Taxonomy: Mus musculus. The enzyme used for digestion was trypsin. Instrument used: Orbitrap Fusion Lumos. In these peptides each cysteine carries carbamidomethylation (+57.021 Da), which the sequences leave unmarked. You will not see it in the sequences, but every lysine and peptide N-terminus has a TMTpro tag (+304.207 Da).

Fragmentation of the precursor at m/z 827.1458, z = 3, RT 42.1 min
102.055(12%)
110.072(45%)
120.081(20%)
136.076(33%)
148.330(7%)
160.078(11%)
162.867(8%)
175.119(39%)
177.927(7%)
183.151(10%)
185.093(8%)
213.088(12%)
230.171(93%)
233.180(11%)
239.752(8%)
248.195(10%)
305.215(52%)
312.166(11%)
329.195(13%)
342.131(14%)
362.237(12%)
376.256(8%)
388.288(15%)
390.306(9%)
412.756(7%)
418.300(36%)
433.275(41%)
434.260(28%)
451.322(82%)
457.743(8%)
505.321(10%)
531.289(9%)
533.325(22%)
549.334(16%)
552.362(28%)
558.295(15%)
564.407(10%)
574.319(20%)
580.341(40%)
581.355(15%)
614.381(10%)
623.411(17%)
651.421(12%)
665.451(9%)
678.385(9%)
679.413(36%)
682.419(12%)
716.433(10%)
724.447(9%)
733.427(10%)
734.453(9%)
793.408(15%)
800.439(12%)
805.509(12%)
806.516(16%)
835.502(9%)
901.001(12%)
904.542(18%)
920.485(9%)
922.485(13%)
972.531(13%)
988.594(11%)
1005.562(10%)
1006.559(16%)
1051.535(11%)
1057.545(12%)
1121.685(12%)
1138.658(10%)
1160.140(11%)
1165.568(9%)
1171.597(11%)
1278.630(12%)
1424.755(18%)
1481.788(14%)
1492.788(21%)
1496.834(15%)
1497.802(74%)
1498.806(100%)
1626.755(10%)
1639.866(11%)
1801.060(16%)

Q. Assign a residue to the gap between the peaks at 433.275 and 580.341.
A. The distance between the peaks is 147.066, which fits the residue mass of phenylalanine (F), 147.068.

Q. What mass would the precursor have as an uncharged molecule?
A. 2478.416 Da; that is (m/z − 1.00728) times 3.

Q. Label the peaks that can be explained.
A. [(305.22, "tag ion"), (433.28, "b1"), (580.34, "b2"), (175.12, "y1"), (679.41, "b3"), (120.08, "imm(F)"), (558.30, "y6"), (329.20, "y3"), (1057.55, "y10"), (800.44, "y8"), (651.42, "a3"), (102.06, "imm(E)"), (901.00, "y14²⁺"), (312.17, "y3-NH3")]

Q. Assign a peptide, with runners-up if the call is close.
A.
* QFVPTKIEQIEAGTPGR, probability 0.99

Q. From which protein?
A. Thioredoxin reductase 1, cytoplasmic (Txnrd1, Q9JMH6), residues 364 to 380.

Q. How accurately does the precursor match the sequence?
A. The error is +2.6 ppm, given a calculated m/z of 827.1437.